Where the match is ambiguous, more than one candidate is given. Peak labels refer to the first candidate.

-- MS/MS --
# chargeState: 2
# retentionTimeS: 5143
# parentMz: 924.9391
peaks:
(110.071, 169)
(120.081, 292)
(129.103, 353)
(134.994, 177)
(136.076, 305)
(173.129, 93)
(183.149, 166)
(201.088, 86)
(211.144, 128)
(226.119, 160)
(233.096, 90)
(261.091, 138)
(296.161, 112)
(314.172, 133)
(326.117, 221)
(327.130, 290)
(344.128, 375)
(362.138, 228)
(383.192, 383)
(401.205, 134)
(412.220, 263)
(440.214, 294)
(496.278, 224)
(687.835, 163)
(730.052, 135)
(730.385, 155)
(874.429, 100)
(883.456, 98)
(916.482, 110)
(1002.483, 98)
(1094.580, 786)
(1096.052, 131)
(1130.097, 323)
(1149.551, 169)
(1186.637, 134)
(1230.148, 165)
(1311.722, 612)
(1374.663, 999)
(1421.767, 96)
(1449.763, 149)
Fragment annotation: y6 = 874.429, y7 +Q = 1002.483, y8 +F = 1149.551, y10 +PQ = 1374.663, y10++ = 687.835, b2 +EM = 261.091, b3 +T = 362.138, b3-H2O = 344.128, a2 = 233.096, F immonium = 120.081, Y immonium = 136.076
Likeliest peptide: EMTIPQFQNFYRQF
P(correct): 90%
Elemental formula: C86H121N21O23S; Precursor mass error: -1.5 ppm; Intensity explained: 32%; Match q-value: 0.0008; Species: Homo sapiens; Measured neutral mass: 1847.864 Da; Stretches of unproven order: E1-M2, P5-Q6, N9-F14

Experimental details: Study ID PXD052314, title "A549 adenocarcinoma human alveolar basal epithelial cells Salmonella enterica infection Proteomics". Species listed for the study: Escherichia coli and Homo sapiens. Data were acquired on peptides that had not been treated with a protease. The measurements used Orbitrap Exploris 480 as the mass spectrometer and HCD for fragmentation.